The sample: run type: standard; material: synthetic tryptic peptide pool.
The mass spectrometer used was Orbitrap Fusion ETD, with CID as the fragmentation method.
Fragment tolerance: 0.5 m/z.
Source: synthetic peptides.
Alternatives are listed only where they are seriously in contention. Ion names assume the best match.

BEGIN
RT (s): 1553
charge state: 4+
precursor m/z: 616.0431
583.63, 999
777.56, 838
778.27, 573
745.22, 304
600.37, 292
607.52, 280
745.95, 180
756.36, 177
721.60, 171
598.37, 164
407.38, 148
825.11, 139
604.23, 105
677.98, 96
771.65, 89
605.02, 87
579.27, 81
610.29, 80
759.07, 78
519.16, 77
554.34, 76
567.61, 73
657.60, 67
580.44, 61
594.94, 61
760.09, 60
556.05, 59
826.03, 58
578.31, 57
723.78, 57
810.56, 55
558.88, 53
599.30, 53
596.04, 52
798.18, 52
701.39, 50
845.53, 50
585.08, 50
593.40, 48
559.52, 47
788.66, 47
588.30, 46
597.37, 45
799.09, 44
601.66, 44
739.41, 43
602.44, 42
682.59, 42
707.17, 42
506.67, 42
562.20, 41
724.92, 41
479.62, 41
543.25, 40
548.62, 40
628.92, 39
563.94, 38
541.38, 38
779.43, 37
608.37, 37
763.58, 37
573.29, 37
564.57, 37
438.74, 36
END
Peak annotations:
778.27 → b7 or y13++
721.60 → y12++
407.38 → y7++
825.11 → b14++
554.34 → y4
578.31 → b5
Interpretation: M(ox)PAMMAEELKKEQDTSAHLER
ID confidence: 35%
Could also be: MPAMM(ox)AEELKKEQDTSAHLER, probability 30%; MPAM(ox)MAEELKKEQDTSAHLER, probability 30%
Localization is not certain.
Precursor neutral mass: 2460.143 Da